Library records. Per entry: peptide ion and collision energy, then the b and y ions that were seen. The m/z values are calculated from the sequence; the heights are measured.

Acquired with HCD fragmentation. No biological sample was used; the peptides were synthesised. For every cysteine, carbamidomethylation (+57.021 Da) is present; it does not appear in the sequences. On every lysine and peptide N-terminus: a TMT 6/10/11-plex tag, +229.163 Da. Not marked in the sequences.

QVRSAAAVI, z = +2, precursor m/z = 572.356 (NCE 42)
132.102 Th / 170 "y1+"
231.170 Th / 190 "y2+"
350.719 Th / 90 "b4++"
358.229 Th / 200 "b1+"
386.237 Th / 160 "b5++"
421.756 Th / 579 "b6++"
457.274 Th / 999 "b7++"
506.809 Th / 260 "b8++"
613.398 Th / 30 "b3+"
687.415 Th / 30 "y7+"
700.430 Th / 20 "b4+"
771.467 Th / 50 "b5+"
786.483 Th / 80 "y8+"
842.505 Th / 180 "b6+"
913.542 Th / 310 "b7+"
1012.610 Th / 40 "b8+"

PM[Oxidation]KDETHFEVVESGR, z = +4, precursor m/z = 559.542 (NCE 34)
175.119 Th / 130 "y1+"
232.140 Th / 60 "y2+"
274.145 Th / 20 "y5++"
319.172 Th / 360 "y3+"
416.262 Th / 30 "b3++"
438.569 Th / 370 "b7+++"
448.215 Th / 519 "y4+"
461.735 Th / 30 "y8++"
473.775 Th / 170 "b4++"
487.592 Th / 190 "b8+++"
530.265 Th / 160 "y9++"
530.606 Th / 839 "b9+++"
538.297 Th / 480 "b5++"
547.283 Th / 999 "y5+"
563.629 Th / 190 "b10+++"
580.788 Th / 110 "y10++"
588.820 Th / 919 "b6++"
596.652 Th / 20 "b11+++"
639.666 Th / 30 "b12+++"
645.310 Th / 20 "y11++"
646.352 Th / 829 "y6+"
657.350 Th / 719 "b7++"
730.884 Th / 40 "b8++"
775.394 Th / 669 "y7+"
795.405 Th / 60 "b9++"
922.463 Th / 320 "y8+"
1059.522 Th / 20 "y9+"

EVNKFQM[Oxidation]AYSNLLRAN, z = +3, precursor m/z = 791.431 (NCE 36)
133.061 Th / 120 "y1+"
204.098 Th / 70 "y2+"
359.213 Th / 500 "b1+"
360.199 Th / 100 "y3+"
458.281 Th / 260 "b2+"
465.295 Th / 460 "b4++"
473.283 Th / 70 "y4+"
538.829 Th / 609 "b5++"
572.324 Th / 130 "b3+"
586.367 Th / 80 "y5+"
602.858 Th / 999 "b6++"
676.376 Th / 220 "b7++"
700.410 Th / 210 "y6+"
711.894 Th / 240 "b8++"
787.442 Th / 270 "y7+"
793.426 Th / 140 "b9++"
893.964 Th / 190 "b11++"
950.505 Th / 280 "y8+"
1021.543 Th / 260 "y9+"

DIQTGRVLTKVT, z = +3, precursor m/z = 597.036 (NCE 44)
120.066 Th / 30 "y1+"
219.134 Th / 30 "y2+"
345.197 Th / 999 "b1+"
450.759 Th / 270 "b6++"
458.281 Th / 470 "b2+"
500.293 Th / 40 "b7++"
551.861 Th / 30 "y8++"
556.835 Th / 30 "b8++"
576.392 Th / 230 "y3+"
586.340 Th / 460 "b3+"
602.385 Th / 20 "y9++"
607.359 Th / 40 "b9++"
666.414 Th / 30 "y10++"
677.440 Th / 210 "y4+"
687.387 Th / 120 "b4+"
722.956 Th / 190 "y11++"
744.409 Th / 100 "b5+"
785.988 Th / 30 "b10++"
790.524 Th / 130 "y5+"
889.592 Th / 70 "y6+"
1112.662 Th / 10 "b8+"
1213.710 Th / 30 "b9+"

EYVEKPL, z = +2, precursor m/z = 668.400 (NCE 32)
229.155 Th / 80 "y2+"
359.213 Th / 310 "b1+"
522.276 Th / 160 "b2+"
554.326 Th / 999 "b5++"
586.413 Th / 180 "y3+"
602.853 Th / 70 "b6++"
621.345 Th / 150 "b3+"
715.455 Th / 120 "y4+"
750.387 Th / 210 "b4+"
814.524 Th / 110 "y5+"
977.587 Th / 160 "y6+"
1107.645 Th / 50 "b5+"